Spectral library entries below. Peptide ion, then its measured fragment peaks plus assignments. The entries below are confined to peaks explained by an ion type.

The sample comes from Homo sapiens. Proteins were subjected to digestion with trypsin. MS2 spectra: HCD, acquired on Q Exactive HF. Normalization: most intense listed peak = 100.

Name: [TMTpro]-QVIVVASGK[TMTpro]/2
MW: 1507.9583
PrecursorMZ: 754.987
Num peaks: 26
213.160 5 int. VI
305.214 30 cleaved tag
312.229 4 int. VIV
405.278 18 a1
433.273 100 b1
451.320 33 y1
504.347 19 a2
508.342 31 y2
532.342 83 b2
595.374 44 y3
617.432 11 a3
645.426 87 b3
666.411 65 y4
716.501 8 a4
744.495 78 b4
746.472 6 p-17^2
765.480 57 y5
815.573 4 a5
843.563 55 b5
864.548 39 y6
914.601 25 b6
977.633 25 y7
983.622 3 b7-18
1001.633 10 b7
1058.654 3 b8
1076.700 17 y8
Confidence in the match: 99%